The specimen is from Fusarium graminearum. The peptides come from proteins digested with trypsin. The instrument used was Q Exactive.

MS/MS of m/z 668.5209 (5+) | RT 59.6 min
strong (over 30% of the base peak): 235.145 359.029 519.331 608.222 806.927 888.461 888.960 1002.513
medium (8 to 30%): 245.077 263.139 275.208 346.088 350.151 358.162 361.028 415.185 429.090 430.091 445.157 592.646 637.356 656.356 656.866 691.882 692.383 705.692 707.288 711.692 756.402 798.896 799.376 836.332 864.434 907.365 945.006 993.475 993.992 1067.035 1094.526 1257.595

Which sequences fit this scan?
* YVDDDVEAEGLEDLYTEAHAAIREDPFKK: high

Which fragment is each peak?
275.21 y2 +KK | 519.33 y4 +PF | 691.88 y12++ | 756.40 y13++ +E | 806.93 y14++ +T | 888.46 y15++ +Y | 592.65 y15+++ | 945.01 y16++ +L | 1002.51 y17++ +D | 1067.04 y18++ +E | 711.69 y18+++ | 263.14 b2 +YV | 608.22 b5 +DDD | 707.29 b6 +V | 836.33 b7 +E | 907.37 b8 +A | 993.99 y17-NH3++ | 235.15 a2 | 245.08 internal ED | 346.09 internal DDD | 358.16 internal LED | 415.19 internal DVEA | 445.16 internal VDDD | 692.38 y12++ isotope | 888.96 y15++ isotope

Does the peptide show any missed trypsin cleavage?
The count is 2, after R23 and K28.

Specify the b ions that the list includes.
b2, b5, b6, b7 and b8.

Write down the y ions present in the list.
y2, y4, y12, y13, y14, y15, y16, y17 and y18.

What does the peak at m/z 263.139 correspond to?
That's b2 at m/z 263.139, in other words the first 2 residues (YV), charge 1+.